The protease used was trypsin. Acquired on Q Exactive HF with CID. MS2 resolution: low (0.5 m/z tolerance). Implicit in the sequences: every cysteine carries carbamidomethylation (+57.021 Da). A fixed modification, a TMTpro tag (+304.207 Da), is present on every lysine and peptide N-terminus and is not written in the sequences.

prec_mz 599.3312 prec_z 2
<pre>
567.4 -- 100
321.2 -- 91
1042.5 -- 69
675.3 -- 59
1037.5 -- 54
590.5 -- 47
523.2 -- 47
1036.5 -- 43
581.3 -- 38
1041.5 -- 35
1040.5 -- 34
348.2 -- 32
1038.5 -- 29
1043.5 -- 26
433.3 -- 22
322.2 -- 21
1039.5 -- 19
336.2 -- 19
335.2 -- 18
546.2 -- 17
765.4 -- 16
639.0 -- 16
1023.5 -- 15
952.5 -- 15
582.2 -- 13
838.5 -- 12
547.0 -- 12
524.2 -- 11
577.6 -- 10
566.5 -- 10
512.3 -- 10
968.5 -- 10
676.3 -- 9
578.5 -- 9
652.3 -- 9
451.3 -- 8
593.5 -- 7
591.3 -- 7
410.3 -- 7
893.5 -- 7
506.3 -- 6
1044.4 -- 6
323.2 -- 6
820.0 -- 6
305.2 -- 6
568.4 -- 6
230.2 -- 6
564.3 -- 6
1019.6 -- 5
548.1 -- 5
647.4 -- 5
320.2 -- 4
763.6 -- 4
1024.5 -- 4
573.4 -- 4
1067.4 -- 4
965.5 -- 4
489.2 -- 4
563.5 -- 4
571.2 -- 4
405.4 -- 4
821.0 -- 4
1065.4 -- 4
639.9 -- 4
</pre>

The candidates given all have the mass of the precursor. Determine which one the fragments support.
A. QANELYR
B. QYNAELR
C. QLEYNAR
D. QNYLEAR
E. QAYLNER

Which one? C, QLEYNAR. Matched b and y ions by option: 4 for A, 3 for B, 9 for C, 5 for D and 3 for E.

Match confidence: 0.99
Peak annotations: y4 523.2, y5 652.3, y6 765.4, b1 433.3, b2 546.2, b3 675.3, b4 838.5, b5 952.5, b6 1023.5, y4-NH3 506.3, a1 405.4, a3 647.4, precursor-H2O++ 590.5, y4 isotope 524.2, b3 isotope 676.3, b6 isotope 1024.5